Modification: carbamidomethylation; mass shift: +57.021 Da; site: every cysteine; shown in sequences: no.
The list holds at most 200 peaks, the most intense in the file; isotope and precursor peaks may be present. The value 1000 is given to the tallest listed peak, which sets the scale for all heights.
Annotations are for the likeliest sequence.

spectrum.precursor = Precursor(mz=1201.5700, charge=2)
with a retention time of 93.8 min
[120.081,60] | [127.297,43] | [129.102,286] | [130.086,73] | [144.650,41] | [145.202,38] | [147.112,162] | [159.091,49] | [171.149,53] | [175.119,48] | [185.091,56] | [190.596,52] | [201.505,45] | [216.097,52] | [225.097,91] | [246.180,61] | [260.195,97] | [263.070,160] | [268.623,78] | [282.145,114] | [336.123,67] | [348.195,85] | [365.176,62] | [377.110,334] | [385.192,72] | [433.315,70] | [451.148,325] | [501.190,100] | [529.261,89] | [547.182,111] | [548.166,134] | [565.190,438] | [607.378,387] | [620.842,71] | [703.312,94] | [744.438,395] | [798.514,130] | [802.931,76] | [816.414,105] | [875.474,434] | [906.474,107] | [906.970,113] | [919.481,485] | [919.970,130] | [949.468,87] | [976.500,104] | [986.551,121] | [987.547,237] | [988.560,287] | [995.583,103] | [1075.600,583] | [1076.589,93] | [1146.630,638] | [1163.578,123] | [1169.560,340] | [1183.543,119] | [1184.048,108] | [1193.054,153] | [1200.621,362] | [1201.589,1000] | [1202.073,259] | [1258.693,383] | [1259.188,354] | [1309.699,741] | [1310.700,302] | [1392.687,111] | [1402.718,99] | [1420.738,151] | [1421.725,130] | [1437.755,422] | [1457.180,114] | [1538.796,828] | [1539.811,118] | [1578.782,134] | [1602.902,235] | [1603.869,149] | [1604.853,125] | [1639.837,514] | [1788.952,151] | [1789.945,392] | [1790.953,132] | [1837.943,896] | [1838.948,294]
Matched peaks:
y1	147.112
y2	260.195
y5	607.378
y6	744.438
y7	875.474
y8	988.560
y9	1075.600
y10	1146.630
y11	1309.699
y12	1437.755
y13	1538.796
y14	1639.837
y16	1837.943
y16++	919.481
y17++	976.500
b3	336.123
b4	451.148
b5	565.190
y1-H2O	129.102
y1-NH3	130.086
y12-NH3	1420.738
b5-CH4SO	501.190
b5-H2O	547.182
b5-NH3	548.166
precursor-NH3++	1193.054
internal HS	225.097
internal M(+15.99)D	263.070
internal M(+15.99)DN	377.110
internal PTTTQ	529.261
imm(F)	120.081
y11 iso1	1310.700
y13 iso1	1539.811
y16 iso1	1838.948
Ranking:
1. STM(+15.99)DNPTTTQYASLMHSFILK	confident, 99%
Error: -1.6 ppm; Share of listed intensity explained: 58%; Backbone bonds with an ion: 15 of 20; Protein match: Dynein light chain roadblock-type 1 (DYNLRB1, Q9NP97); Residues: 32-52; Taxon: Homo sapiens; Order not shown by the fragments: S1-M3, P6-T7, S17-I19

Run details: The biological source of the sample is Homo sapiens. Sample conditions: run type: fraction series; strain: HEK293; material: cells; dose: 1 mg peptide; fraction: 04. The proteins were cleaved with trypsin. Precursor fragmentation: HCD.